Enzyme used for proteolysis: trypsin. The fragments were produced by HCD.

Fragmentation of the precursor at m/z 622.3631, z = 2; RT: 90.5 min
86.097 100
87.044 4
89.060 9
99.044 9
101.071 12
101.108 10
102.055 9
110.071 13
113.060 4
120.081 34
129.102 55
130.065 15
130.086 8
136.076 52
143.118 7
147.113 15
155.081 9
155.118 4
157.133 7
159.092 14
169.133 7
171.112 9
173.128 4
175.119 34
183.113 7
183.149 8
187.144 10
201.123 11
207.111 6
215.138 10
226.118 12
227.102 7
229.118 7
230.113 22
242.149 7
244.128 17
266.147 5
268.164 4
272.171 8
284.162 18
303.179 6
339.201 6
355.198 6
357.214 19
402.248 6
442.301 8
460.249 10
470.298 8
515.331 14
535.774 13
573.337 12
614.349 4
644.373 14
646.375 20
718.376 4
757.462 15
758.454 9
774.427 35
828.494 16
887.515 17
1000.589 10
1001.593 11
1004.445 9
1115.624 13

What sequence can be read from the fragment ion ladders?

The precursor ion (m/z 622.3631, charge 2+) has a neutral mass of 1242.712 Da.

y ladder (C-terminus first), start = water + proton (19.018):
y1 175.119: +156.101 = R
y2 303.179: +128.060 = Q
y3 402.248: +99.069 = V
y4 515.331: +113.083 = L/I
y5 646.375: +131.044 = M
y6 774.427: +128.052 = Q
y7 887.515: +113.088 = L/I
y8 1000.589: +113.074 = L/I
y9 1115.624: +115.035 = D
Gap between the last y ion and the whole peptide (MH+): 128.09 = K

b ladder from the N-terminus, baseline proton = 1.007:
b2 244.128: +243.121 = a gap (could be D + K, or G + W, or R + S, in either order)
b3 357.214: +113.086 = L/I
b4 470.298: +113.084 = L/I

The matching sequence is KDLIQMLVQR, which has a calculated mass of 1242.712 Da. Telling L from I takes more than these masses.

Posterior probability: 99%
Assignments: {"86.097": "imm(L/I)", "774.427": "y6", "175.119": "y1", "646.375": "y5", "357.214": "b3", "887.515": "y7", "244.128": "b2", "515.331": "y4", "1115.624": "y9", "101.071": "imm(Q)", "226.118": "b2-H2O", "1001.593": "y8 iso1", "1000.589": "y8", "101.108": "a1", "442.301": "a4", "470.298": "b4", "227.102": "b2-NH3", "339.201": "b3-H2O", "402.248": "y3", "303.179": "y2"}